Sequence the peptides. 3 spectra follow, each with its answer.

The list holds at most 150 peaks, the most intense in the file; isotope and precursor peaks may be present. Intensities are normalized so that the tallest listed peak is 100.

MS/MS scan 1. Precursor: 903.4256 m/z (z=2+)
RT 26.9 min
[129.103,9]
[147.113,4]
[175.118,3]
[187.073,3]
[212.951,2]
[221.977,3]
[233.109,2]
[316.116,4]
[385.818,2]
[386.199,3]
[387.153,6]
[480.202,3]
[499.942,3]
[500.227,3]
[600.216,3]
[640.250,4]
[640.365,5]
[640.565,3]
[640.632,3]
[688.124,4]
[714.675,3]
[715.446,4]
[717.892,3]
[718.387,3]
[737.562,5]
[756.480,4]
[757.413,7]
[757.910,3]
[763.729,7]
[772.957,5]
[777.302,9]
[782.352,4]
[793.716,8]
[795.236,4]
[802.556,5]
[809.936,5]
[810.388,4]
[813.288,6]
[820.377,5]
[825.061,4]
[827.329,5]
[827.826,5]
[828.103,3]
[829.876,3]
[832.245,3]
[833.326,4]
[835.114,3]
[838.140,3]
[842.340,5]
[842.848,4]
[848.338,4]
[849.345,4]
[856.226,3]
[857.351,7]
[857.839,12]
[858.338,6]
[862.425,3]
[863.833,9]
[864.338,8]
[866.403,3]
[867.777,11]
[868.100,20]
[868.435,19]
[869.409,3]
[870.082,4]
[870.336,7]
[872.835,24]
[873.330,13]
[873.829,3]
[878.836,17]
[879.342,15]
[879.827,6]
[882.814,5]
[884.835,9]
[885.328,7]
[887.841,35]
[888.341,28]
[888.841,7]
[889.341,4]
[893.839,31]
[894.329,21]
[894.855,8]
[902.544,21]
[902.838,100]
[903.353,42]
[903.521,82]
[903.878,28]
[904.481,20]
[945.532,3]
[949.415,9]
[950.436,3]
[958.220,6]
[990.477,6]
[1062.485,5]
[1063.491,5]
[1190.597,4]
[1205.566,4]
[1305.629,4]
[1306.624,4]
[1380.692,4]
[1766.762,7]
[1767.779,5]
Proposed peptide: ADEALDKLADETEEQK selected as M+1 - good, 90%
Modifications: none
Share of listed intensity explained: 7%
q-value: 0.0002
Fragment matches: 949.42 -> y8; 129.10 -> y1-H2O; 387.15 -> b4; 1062.49 -> y9; 1063.49 -> y9 isotope; 316.12 -> b3; 1306.62 -> y11 isotope; 147.11 -> y1; 1305.63 -> y11; 1190.60 -> y10; 829.88 -> b15++; 386.20 -> y3-H2O; 187.07 -> b2

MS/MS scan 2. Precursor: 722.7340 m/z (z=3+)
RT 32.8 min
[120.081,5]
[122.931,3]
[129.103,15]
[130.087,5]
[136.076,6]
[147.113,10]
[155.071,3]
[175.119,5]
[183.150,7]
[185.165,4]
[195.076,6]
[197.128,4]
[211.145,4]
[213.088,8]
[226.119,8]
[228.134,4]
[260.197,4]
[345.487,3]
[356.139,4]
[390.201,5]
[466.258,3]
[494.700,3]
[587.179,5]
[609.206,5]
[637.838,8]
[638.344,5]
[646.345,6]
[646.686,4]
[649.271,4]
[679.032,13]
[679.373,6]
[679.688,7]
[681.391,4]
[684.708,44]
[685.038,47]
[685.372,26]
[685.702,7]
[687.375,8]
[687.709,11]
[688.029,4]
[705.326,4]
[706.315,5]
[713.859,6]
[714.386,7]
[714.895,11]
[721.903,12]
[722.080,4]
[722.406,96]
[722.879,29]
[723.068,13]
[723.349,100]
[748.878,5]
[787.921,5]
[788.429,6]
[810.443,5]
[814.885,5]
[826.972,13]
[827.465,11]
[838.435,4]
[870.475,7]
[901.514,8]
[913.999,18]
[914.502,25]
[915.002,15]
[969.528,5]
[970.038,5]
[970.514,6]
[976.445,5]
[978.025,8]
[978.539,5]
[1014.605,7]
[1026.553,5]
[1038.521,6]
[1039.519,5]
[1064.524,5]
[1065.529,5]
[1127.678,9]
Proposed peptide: IPQSSPEEAVLLDKQQAAIK selected as M+1 - firm, 99%
Modifications: none
Share of listed intensity explained: 49%
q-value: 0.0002
Fragment matches: 722.41 -> prec+++; 685.04 -> y19+++ isotope; 684.71 -> y19+++; 685.37 -> y19+++ 2nd isotope; 914.50 -> y17++ isotope; 914.00 -> y17++; 915.00 -> y17++ 2nd isotope; 129.10 -> y1-H2O; 826.97 -> y15++; 147.11 -> y1; 1127.68 -> y10; 901.51 -> y8; 978.03 -> y18++; 870.48 -> y16++; 685.70 -> y19+++ 3rd isotope; 183.15 -> a2; 1014.61 -> y9; 1038.52 -> b10; 970.04 -> y18-NH3++ isotope; 969.53 -> y18-NH3++; 130.09 -> y1-NH3; 1026.55 -> y19++; 1039.52 -> b10 isotope; 211.15 -> b2; 260.20 -> y2

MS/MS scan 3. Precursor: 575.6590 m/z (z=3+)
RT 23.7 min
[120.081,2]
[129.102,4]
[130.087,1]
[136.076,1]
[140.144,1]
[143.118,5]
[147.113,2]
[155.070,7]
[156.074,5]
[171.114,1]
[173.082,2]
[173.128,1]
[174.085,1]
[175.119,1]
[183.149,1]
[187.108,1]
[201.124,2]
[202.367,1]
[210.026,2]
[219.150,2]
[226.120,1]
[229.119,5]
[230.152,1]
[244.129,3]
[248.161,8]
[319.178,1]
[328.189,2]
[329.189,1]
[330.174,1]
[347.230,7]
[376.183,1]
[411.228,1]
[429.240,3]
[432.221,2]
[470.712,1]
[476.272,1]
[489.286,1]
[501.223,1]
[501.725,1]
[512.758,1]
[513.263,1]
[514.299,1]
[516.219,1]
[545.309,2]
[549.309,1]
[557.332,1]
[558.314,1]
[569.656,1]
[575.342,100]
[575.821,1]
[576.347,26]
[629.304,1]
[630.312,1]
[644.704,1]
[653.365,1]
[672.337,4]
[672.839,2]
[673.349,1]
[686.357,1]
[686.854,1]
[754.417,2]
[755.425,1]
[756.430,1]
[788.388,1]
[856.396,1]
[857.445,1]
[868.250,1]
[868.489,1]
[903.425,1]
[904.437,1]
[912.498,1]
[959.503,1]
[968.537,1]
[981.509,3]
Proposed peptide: KVSQALETLTYTNKK selected as M+1 - good, 85%
Modifications: none
Share of listed intensity explained: 8%
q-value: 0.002
Fragment matches: 129.10 -> y1-H2O; 429.24 -> b8++; 754.42 -> y6; 147.11 -> y1; 136.08 -> imm Y; 653.37 -> y5; 514.30 -> b5; 756.43 -> b7; 130.09 -> y1-NH3; 968.54 -> y8; 755.43 -> y6 isotope; 569.66 -> prec-NH3+++

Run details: The protease used was trypsin. Instrument: LTQ Orbitrap Elite; fragmentation: HCD.